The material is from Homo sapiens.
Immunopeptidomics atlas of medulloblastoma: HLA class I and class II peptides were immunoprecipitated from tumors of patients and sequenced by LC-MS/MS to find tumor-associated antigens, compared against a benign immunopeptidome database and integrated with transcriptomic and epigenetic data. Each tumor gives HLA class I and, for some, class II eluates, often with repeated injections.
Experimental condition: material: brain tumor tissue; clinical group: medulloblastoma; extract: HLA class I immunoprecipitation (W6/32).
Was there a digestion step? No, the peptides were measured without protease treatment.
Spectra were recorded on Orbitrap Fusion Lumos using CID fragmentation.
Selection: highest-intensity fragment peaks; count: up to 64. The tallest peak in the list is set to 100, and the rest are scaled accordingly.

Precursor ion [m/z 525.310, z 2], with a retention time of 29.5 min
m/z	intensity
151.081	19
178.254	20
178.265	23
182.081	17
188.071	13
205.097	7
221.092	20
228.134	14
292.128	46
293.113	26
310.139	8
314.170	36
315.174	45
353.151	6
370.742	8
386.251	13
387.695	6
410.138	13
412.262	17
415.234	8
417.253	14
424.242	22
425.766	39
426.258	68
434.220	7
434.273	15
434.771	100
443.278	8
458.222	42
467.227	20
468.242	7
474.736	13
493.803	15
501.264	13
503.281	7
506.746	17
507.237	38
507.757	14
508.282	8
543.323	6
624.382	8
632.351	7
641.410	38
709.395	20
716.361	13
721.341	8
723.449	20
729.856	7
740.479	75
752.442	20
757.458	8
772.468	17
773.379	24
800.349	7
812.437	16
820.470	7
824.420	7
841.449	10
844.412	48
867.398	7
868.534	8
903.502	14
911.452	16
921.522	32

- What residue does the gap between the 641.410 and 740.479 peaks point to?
  Delta = 99.069; match: valine (V) (residue mass 99.068).

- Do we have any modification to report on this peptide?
  No modifications to list.

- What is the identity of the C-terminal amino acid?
  It is tyrosine (Y).

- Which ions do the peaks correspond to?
  182.081 y1 | 292.128 y2-H2O | 293.113 y2-NH3 | 310.139 y2 | 370.742 b7++ | 386.251 b3 | 425.766 b8-H2O++ | 426.258 b8-NH3++ | 434.771 b8++ | 508.282 y4 | 624.382 b6-NH3 | 641.410 b6 | 723.449 b7-NH3 | 740.479 b7 | 820.470 y7 | 868.534 b8 | 903.502 y8-H2O | 921.522 y8

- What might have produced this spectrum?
  - KTRVGVVQY (prob. 0.99)

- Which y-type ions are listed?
  y1, y2, y4, y7 and y8.